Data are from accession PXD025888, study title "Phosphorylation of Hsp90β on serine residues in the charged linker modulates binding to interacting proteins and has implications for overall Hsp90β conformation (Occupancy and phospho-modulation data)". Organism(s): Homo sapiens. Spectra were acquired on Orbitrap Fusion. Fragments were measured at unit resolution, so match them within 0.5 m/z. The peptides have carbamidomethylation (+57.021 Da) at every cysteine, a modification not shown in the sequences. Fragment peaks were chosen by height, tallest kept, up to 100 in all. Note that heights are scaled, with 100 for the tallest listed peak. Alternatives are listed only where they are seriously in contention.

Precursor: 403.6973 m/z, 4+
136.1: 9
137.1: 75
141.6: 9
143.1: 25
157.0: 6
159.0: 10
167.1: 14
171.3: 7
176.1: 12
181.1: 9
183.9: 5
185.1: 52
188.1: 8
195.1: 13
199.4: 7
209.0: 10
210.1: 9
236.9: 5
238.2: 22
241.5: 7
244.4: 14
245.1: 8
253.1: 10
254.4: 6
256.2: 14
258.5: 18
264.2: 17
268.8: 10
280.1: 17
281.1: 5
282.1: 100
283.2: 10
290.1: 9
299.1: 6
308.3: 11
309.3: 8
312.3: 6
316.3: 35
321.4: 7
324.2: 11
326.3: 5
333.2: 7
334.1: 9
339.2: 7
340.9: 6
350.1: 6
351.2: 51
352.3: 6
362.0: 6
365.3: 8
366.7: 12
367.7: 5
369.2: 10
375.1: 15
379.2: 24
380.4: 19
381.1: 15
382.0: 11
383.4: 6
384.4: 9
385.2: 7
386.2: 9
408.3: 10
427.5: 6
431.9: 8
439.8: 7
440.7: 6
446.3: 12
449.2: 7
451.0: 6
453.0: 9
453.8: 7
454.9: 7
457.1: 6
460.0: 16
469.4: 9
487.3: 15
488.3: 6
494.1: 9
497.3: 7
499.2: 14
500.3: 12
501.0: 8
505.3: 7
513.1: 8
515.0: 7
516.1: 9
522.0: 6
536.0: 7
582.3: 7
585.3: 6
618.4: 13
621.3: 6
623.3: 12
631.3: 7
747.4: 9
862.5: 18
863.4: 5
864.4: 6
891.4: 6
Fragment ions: y1+ +R(+10) = 185.1 | y2+ +P = 282.1 | y3+ +S(ph) = 449.2 | y4+ +K(+8) = 585.3 | y8+++ = 366.7 | b7++ = 384.4 | b10++ +EMK(+8) = 582.3 | y1-H2O+ = 167.1 | y2-H2O+ = 264.2 | y3-H3PO4+ = 351.2 | y5-H3PO4+ = 618.4 | y6-H3PO4+ = 747.4 | b2-H2O+ = 256.2 | y4-H3PO4+ or a5+ = 487.3 | y3-H3PO4+ iso1 = 352.3
Leading candidate: K(+8)HGLAHDEMK(+8)S(ph)PR(+10) 99%
Precursor error: +0.1 ppm | Source protein: Thyroid hormone receptor-associated protein 3 (THRAP3, Q9Y2W1) | Measured neutral mass: 1610.760 Da